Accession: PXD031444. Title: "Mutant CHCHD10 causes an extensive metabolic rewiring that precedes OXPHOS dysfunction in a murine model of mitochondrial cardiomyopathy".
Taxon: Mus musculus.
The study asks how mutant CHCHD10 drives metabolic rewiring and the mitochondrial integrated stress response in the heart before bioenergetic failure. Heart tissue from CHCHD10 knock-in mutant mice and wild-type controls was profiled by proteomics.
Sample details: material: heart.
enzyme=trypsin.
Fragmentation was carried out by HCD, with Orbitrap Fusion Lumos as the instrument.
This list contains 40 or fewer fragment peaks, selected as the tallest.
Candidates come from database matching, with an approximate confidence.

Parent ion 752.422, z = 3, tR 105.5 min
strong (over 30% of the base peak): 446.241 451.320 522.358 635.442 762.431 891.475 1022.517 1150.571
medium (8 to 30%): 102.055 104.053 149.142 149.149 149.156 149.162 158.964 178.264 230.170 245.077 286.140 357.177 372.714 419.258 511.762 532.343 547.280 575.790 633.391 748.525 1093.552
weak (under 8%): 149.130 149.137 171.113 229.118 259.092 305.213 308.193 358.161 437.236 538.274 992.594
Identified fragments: y1 at 451.320; y2 at 522.358; y3 at 635.442; y4 at 748.525; y6 at 992.594; b1 at 419.258; b2 at 532.343; b3 at 633.391; b4 at 762.431; b5 at 891.475; b6 at 1022.517; b7 at 1093.552; b8 at 1150.571; int. GL at 171.113; int. LD at 229.118; int. DE at 245.077; int. EE at 259.092; int. GLD at 286.140; int. AGLD at 357.177; int. LDE at 358.161; imm E at 102.055; imm M at 104.053; whole tag at 305.213
Suggested sequence: (tmtpro)-NLTEEMAGLDEIIAK(tmtpro)
Match probability: 0.99
Mods: a TMTpro tag on the N-terminus and a TMTpro tag on K15
Monoisotopic mass: 2254.2376 Da
Matched intensity: 72%
Bonds covered: 13 of 14
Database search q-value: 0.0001
Protein match: Myosin-6 (Myh6, Q02566)
Species: Mus musculus
Observed mass: 2254.244 Da
Residues whose order the peaks leave open: D10-E11